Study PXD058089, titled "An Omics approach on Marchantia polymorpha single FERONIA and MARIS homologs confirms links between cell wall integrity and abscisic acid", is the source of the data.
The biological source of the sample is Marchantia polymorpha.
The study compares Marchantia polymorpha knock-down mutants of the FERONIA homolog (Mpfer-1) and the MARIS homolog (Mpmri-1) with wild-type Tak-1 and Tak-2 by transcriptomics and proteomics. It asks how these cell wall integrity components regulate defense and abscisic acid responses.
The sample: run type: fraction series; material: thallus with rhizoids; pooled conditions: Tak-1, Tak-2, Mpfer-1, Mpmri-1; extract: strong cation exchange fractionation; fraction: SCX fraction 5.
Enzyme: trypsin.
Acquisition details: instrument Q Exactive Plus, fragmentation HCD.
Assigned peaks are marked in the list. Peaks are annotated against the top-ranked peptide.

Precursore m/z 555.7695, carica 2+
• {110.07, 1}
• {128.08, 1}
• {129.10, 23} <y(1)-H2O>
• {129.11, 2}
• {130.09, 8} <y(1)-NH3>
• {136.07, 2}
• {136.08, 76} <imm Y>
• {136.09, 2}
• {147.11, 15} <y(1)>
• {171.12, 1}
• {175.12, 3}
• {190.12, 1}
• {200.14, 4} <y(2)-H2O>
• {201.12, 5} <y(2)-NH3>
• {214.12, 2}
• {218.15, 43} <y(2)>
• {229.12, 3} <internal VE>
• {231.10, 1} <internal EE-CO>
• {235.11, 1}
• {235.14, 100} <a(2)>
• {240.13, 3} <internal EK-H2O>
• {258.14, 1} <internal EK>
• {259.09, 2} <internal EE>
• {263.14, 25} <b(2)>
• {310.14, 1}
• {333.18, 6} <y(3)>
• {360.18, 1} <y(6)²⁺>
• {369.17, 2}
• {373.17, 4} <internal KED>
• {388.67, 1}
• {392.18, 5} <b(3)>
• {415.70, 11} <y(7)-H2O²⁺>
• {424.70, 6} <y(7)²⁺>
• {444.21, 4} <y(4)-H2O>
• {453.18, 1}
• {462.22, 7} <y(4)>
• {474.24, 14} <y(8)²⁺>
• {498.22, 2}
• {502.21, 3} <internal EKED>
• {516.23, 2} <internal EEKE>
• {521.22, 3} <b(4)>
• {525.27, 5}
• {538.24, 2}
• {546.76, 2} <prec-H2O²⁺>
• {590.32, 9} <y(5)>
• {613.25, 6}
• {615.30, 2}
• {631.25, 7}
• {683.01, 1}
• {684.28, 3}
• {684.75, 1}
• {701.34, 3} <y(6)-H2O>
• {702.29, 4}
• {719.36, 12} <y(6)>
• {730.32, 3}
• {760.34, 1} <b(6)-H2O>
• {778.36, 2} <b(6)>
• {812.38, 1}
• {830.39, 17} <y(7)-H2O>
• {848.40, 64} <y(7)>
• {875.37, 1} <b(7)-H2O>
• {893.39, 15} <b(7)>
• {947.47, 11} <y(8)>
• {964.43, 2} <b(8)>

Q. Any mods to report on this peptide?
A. No modifications to list.

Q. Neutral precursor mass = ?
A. 1109.524 Da [(m/z − 1.00728) × 2].

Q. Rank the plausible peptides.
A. YVEEKEDAK
Chance of being right: 0.99
Other possibilities: none

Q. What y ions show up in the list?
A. y1, y2, y3, y4, y5, y6, y7 and y8.

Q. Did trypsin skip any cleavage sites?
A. 1 missed: after K5.

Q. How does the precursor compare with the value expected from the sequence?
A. m/z (calc) = 555.7693; error = +0.3 ppm.

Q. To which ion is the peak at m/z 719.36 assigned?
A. m/z 719.36 is due to y(6), that is, the last 6 residues (EKEDAK), charge 1+.